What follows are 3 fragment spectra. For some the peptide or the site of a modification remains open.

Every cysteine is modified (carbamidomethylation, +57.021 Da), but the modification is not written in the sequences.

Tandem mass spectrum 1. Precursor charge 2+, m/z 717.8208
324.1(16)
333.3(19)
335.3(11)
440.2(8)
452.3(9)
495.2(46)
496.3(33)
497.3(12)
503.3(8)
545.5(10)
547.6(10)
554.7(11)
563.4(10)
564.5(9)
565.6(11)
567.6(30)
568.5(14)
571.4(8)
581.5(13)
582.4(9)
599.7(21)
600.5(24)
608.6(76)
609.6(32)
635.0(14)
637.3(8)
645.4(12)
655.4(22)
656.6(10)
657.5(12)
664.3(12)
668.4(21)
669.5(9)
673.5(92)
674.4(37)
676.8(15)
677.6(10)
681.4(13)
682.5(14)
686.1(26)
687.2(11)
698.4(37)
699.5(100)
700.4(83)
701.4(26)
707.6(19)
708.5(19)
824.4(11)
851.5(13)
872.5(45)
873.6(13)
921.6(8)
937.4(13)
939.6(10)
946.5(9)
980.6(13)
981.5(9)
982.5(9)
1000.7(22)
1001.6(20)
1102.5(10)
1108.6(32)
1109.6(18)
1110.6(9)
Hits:
* FASQ[Deamidated]QGM[Oxidation]TAYGTR 0.60
* FASQQ[Deamidated]GM[Oxidation]TAYGTR 0.35
Source protein: Calponin-1 (CNN1, P51911)
Peak annotations, assuming the first:
324.1(16) [none]
333.3(19) [y3+]
335.3(11) [none]
440.2(8) [none]
452.3(9) [none]
495.2(46) [none]
496.3(33) [y4+]
497.3(12) [y4+ iso1]
503.3(8) [none]
545.5(10) [none]
547.6(10) [none]
554.7(11) [none]
563.4(10) [b5+]
564.5(9) [none]
565.6(11) [none]
567.6(30) [none]
568.5(14) [none]
571.4(8) [none]
581.5(13) [none]
582.4(9) [none]
599.7(21) [none]
600.5(24) [none]
608.6(76) [none]
609.6(32) [none]
635.0(14) [none]
637.3(8) [none]
645.4(12) [none]
655.4(22) [none]
656.6(10) [none]
657.5(12) [none]
664.3(12) [none]
668.4(21) [y6+]
669.5(9) [y6+ iso1]
673.5(92) [none]
674.4(37) [none]
676.8(15) [none]
677.6(10) [none]
681.4(13) [none]
682.5(14) [none]
686.1(26) [none]
687.2(11) [none]
698.4(37) [none]
699.5(100) [none]
700.4(83) [none]
701.4(26) [none]
707.6(19) [none]
708.5(19) [none]
824.4(11) [none]
851.5(13) [none]
872.5(45) [y8+]
873.6(13) [y8+ iso1]
921.6(8) [none]
937.4(13) [none]
939.6(10) [b9+]
946.5(9) [none]
980.6(13) [none]
981.5(9) [none]
982.5(9) [y9-H2O+]
1000.7(22) [y9+]
1001.6(20) [none]
1102.5(10) [b10+]
1108.6(32) [none]
1109.6(18) [none]
1110.6(9) [none]

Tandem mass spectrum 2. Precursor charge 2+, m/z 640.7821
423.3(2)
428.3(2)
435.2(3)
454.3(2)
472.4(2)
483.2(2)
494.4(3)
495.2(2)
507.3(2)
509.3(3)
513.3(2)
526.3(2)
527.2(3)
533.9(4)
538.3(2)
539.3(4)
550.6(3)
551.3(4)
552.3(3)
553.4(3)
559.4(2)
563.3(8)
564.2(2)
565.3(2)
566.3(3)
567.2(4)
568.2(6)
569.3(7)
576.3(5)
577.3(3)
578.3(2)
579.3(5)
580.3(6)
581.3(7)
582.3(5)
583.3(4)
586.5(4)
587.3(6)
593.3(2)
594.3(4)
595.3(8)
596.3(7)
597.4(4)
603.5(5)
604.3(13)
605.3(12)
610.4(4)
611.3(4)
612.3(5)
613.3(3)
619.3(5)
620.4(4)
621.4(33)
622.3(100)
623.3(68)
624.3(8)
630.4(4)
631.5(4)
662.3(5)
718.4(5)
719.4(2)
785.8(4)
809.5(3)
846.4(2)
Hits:
* DQDLFVQNCAA 0.55
Peak annotations:
423.3(2) [none]
428.3(2) [none]
435.2(3) [y4+]
454.3(2) [b4-H2O+]
472.4(2) [none]
483.2(2) [none]
494.4(3) [none]
495.2(2) [none]
507.3(2) [none]
509.3(3) [none]
513.3(2) [none]
526.3(2) [none]
527.2(3) [none]
533.9(4) [none]
538.3(2) [none]
539.3(4) [none]
550.6(3) [none]
551.3(4) [none]
552.3(3) [none]
553.4(3) [none]
559.4(2) [none]
563.3(8) [y5+]
564.2(2) [y5+ iso1]
565.3(2) [none]
566.3(3) [none]
567.2(4) [none]
568.2(6) [none]
569.3(7) [none]
576.3(5) [none]
577.3(3) [none]
578.3(2) [none]
579.3(5) [none]
580.3(6) [none]
581.3(7) [none]
582.3(5) [none]
583.3(4) [none]
586.5(4) [none]
587.3(6) [none]
593.3(2) [none]
594.3(4) [none]
595.3(8) [none]
596.3(7) [none]
597.4(4) [none]
603.5(5) [none]
604.3(13) [none]
605.3(12) [none]
610.4(4) [none]
611.3(4) [none]
612.3(5) [none]
613.3(3) [none]
619.3(5) [b5+]
620.4(4) [none]
621.4(33) [none]
622.3(100) [none]
623.3(68) [none]
624.3(8) [none]
630.4(4) [none]
631.5(4) [none]
662.3(5) [y6+]
718.4(5) [b6+]
719.4(2) [b6+ iso1]
785.8(4) [none]
809.5(3) [none]
846.4(2) [b7+]

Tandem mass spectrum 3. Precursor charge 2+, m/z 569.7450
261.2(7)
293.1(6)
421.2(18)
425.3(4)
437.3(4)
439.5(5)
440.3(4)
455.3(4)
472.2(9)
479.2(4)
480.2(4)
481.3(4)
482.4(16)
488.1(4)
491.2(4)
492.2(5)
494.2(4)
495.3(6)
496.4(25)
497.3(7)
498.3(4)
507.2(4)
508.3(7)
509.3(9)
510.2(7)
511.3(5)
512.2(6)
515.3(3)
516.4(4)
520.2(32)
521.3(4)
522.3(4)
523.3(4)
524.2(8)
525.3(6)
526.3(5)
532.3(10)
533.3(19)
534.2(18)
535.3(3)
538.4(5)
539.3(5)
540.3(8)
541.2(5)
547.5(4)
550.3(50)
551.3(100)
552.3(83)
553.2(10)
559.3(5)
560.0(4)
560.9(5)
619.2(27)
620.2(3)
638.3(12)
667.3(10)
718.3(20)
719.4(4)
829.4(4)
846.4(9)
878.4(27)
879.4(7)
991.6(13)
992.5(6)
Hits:
* DQDLFVQNC 0.98
Error: -0.5 ppm
Share of listed intensity explained: 25%
Source protein: Microfibril-associated glycoprotein 4 (MFAP4, P55083)
Peak annotations:
261.2(7) [none]
293.1(6) [y2+]
421.2(18) [y3+]
425.3(4) [none]
437.3(4) [none]
439.5(5) [none]
440.3(4) [none]
455.3(4) [b4-NH3+]
472.2(9) [b4+]
479.2(4) [none]
480.2(4) [none]
481.3(4) [none]
482.4(16) [none]
488.1(4) [none]
491.2(4) [none]
492.2(5) [none]
494.2(4) [none]
495.3(6) [none]
496.4(25) [none]
497.3(7) [none]
498.3(4) [none]
507.2(4) [none]
508.3(7) [none]
509.3(9) [none]
510.2(7) [none]
511.3(5) [none]
512.2(6) [none]
515.3(3) [none]
516.4(4) [none]
520.2(32) [y4+]
521.3(4) [y4+ iso1]
522.3(4) [none]
523.3(4) [none]
524.2(8) [none]
525.3(6) [none]
526.3(5) [none]
532.3(10) [none]
533.3(19) [none]
534.2(18) [none]
535.3(3) [none]
538.4(5) [none]
539.3(5) [none]
540.3(8) [none]
541.2(5) [none]
547.5(4) [none]
550.3(50) [none]
551.3(100) [none]
552.3(83) [none]
553.2(10) [none]
559.3(5) [none]
560.0(4) [none]
560.9(5) [none]
619.2(27) [b5+]
620.2(3) [b5+ iso1]
638.3(12) [none]
667.3(10) [y5+]
718.3(20) [b6+]
719.4(4) [b6+ iso1]
829.4(4) [b7-NH3+]
846.4(9) [b7+]
878.4(27) [y7-NH3+]
879.4(7) [y7-NH3+ iso1]
991.6(13) [none]
992.5(6) [none]

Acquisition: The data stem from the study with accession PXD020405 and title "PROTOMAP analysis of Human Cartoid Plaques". This sample is of Homo sapiens origin. Recorded for this sample: material: carotid atherosclerotic plaque tissue; clinical group: carotid atherosclerosis; method: SDS-PAGE in-gel tryptic digest, label-free LC-MS/MS; fraction: gel band 15. Proteolysis: trypsin. How were the ions fragmented? By CID. Fragment m/z values are accurate only to about 0.5.